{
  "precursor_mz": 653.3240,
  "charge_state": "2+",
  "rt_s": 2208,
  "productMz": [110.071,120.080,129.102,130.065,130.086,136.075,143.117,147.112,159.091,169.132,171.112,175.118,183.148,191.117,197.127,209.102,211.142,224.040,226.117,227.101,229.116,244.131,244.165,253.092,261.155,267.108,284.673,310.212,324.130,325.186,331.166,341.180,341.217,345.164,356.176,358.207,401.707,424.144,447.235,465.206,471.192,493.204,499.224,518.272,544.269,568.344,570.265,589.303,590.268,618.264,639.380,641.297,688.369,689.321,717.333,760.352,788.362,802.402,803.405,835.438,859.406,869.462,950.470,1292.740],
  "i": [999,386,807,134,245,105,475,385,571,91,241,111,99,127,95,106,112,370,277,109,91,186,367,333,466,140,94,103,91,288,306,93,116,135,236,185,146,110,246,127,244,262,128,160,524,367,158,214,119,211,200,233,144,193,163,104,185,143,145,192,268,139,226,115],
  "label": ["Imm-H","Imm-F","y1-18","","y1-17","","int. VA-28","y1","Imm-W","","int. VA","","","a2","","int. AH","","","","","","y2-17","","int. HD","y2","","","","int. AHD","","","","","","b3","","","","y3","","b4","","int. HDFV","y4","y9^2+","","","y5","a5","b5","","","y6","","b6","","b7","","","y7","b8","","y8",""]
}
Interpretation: FAHDFVAAWNK
Reliability: 99%
Theoretical neutral mass: 1304.6302 Da | Bonds covered: 9 of 10 | Precursor neutral mass: 1304.633 Da

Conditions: The digestion used trypsin. Source instrument: Q Exactive HF.